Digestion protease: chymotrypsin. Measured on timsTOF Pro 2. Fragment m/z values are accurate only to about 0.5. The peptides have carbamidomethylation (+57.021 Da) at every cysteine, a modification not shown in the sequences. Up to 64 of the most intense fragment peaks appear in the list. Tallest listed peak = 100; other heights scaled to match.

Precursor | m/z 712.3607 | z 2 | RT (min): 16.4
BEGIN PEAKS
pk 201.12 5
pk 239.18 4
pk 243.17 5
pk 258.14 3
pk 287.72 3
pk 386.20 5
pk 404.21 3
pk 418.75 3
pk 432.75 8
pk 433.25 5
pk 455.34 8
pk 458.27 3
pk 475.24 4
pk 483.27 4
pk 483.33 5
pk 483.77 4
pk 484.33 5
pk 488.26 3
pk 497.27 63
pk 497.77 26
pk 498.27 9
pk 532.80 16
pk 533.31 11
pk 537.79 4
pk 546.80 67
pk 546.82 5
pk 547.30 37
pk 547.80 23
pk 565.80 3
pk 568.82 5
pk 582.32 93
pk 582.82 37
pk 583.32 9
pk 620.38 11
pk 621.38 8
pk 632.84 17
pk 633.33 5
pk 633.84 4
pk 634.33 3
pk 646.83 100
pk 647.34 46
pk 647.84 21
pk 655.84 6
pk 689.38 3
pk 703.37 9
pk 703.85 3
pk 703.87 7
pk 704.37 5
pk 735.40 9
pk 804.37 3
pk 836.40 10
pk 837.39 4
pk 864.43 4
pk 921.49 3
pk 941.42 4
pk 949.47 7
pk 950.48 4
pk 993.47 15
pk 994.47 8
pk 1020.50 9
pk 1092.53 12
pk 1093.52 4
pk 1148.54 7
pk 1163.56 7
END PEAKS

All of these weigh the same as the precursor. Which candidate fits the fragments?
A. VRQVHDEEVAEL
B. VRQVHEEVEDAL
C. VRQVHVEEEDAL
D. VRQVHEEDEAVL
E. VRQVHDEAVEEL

Candidate A.

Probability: 0.99
Peak labels:
| m/z | ion |
|---|---|
| 689.38 | y6 |
| 804.37 | y7 |
| 941.42 | y8 |
| 483.33 | b4 |
| 620.38 | b5 |
| 735.40 | b6 |
| 864.43 | b7 |
| 993.47 | b8 |
| 497.27 | b8^2 |
| 1092.53 | b9 |
| 546.80 | b9^2 |
| 1163.56 | b10 |
| 582.32 | b10^2 |
| 646.83 | b11^2 |
| 243.17 | y2-H2O |
| 239.18 | b2-NH3 |
| 455.34 | a4 |
| 836.40 | a7 |
| 703.37 | p-H2O^2 |
| 994.47 | b8 13C |
| 1093.52 | b9 13C |